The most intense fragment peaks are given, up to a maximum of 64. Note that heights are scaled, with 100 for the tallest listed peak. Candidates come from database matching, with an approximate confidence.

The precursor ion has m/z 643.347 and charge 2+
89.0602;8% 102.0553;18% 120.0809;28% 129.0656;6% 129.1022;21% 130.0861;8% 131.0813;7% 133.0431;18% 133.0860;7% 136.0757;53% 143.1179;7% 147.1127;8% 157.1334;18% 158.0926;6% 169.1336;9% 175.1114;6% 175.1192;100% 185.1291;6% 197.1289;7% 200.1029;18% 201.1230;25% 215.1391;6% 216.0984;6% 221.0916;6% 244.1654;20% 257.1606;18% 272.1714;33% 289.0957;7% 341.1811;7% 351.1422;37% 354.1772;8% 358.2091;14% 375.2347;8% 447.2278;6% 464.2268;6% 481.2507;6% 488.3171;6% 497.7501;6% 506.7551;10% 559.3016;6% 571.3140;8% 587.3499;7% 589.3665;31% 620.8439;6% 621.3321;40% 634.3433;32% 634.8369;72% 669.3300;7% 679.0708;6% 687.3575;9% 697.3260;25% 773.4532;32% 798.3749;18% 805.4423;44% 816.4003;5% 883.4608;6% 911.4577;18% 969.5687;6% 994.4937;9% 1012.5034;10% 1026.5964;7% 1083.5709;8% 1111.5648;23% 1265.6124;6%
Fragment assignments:
mz,ion
102.0553,Imm-E
158.0926,y1-NH3
175.1192,y1
197.1289,TI-H2O internal
201.1230,IS internal
215.1391,TI internal
257.1606,y2-NH3
351.1422,b4-NH3
358.2091,y3-NH3
375.2347,y3
447.2278,b9-H2O 2+
464.2268,b5-NH3
481.2507,b5
488.3171,y4
497.7501,b10-H2O 2+
506.7551,b10 2+
589.3665,y5
634.3433,prec-H2O 2+
634.8369,prec-NH3 2+
669.3300,a7
697.3260,b7
798.3749,b8
805.4423,y7
883.4608,a9
911.4577,b9
994.4937,b10-H2O
1012.5034,b10
1111.5648,b11
Leading candidate: RN(-nh3)GGISETITVR (fair, 65%) or another sequence or form (speculative, 35%)
Observed mass: 1284.679 Da

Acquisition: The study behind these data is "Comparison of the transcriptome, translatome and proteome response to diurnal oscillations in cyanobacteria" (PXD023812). The sample comes from Synechocystis sp. PCC 6803 substr. GT-I. Sample conditions: strain: PCC 6803 substrain GT-I; material: cells; medium: BG-11; setting: turbidostat photobioreactor, artificial day-night light regime, 7% CO2. The proteins underwent trypsin digestion. Note that the data were acquired on Q Exactive HF with HCD fragmentation.